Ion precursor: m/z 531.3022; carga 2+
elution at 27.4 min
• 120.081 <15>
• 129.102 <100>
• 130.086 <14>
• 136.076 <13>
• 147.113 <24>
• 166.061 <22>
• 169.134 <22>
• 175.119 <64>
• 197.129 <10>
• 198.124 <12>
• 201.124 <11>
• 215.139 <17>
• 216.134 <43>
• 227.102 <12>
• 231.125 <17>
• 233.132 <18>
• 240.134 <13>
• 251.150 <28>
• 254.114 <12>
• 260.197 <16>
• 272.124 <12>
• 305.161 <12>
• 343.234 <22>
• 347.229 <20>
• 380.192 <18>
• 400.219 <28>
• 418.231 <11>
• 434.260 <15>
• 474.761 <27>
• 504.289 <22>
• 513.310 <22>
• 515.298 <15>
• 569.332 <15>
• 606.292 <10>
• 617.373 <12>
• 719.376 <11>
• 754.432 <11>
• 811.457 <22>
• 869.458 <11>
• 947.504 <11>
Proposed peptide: IHELPEPVK (0.99)
Calculated monoisotopic mass: 1060.5917 Da; Cleavages seen: 6 of 8
Annotated peaks: 147.11 (y1); 343.23 (y3); 569.33 (y5); 811.46 (y7); 474.76 (y8²⁺); 251.15 (b2); 380.19 (b3); 719.38 (b6); 129.10 (y1-H2O); 130.09 (y1-NH3)

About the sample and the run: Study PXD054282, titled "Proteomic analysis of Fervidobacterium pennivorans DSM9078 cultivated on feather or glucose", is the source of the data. The sample derives from Fervidobacterium pennivorans DSM 9078. Conditions of this sample: strain: DSM 9078; genome: CP003260. The enzyme used for digestion was trypsin. The instrument in this experiment was Orbitrap Exploris 480.